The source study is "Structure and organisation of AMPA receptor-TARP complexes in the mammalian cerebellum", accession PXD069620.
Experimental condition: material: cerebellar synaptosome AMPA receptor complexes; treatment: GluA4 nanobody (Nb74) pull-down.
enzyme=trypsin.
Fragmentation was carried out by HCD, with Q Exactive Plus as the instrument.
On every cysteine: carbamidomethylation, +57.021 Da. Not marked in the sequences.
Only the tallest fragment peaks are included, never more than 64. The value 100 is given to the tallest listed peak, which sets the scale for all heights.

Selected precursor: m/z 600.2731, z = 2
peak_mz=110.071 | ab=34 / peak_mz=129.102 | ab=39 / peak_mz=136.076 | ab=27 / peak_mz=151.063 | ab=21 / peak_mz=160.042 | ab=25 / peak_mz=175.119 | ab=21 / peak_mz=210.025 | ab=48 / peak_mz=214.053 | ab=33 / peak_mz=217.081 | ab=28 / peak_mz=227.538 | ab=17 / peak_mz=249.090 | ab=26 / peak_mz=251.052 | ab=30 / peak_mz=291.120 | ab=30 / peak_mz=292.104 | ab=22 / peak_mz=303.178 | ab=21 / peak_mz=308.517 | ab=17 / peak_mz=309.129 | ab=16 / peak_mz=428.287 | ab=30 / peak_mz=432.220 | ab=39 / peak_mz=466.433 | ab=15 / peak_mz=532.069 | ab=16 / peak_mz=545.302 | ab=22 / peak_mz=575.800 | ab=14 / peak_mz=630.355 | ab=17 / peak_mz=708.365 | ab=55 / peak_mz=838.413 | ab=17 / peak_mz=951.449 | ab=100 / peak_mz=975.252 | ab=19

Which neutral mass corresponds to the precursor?
Applying (m/z − 1.00728) × 2 yields 1198.532 Da.

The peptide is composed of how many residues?
The peptide has 9 residues.

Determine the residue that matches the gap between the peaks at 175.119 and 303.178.
The spacing of 128.059 matches glutamine (Q), whose residue mass is 128.059.

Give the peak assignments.
175.119 y1, 303.178 y2, 432.220 y3, 545.302 y4, 708.365 y5, 951.449 y7, 249.090 b2, 136.076 Y immonium

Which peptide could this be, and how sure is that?
TM(ox)NEYIEQR
Estimated probability: 0.99